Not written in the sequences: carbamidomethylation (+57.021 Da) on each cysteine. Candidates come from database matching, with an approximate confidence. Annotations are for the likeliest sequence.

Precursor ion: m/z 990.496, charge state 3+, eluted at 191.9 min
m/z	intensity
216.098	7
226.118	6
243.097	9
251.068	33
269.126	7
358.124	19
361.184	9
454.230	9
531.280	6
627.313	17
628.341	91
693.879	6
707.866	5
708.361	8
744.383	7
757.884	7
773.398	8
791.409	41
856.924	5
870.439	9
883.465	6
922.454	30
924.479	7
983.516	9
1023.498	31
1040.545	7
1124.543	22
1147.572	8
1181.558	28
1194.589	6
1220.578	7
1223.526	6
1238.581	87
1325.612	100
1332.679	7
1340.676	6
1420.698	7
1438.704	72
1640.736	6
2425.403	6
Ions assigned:
y13	1325.61
y6	628.34
y12	1238.58
y14	1438.70
y7	791.41
y9	1023.50
y8	922.45
y11	1181.56
y10	1124.54
y3	361.18
internal PGIAD	454.23
y7-H2O	773.40
internal GGT	216.10
b13-NH3++	757.88
y12-H2O	1220.58
y14-H2O	1420.70
b25++	1340.68
y5	531.28
Top hit: DIDIRKDLYAN(deam)NVLSGGTTMYPGIADR
Certainty: 60%
Lower-ranked matches: DIDIRKDLYANN(deam)VLSGGTTMYPGIADR (25%)
The fragments leave the site open.
Measured neutral mass: 2968.466 Da

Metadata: This one is from Homo sapiens. Sample details: material: colon mucosa biopsy (sigmoid); clinical group: ulcerative colitis (non-inflamed tissue); method: nanoLC C18, Q Exactive Plus, positive DDA, label-free. Note that fragmentation was by HCD.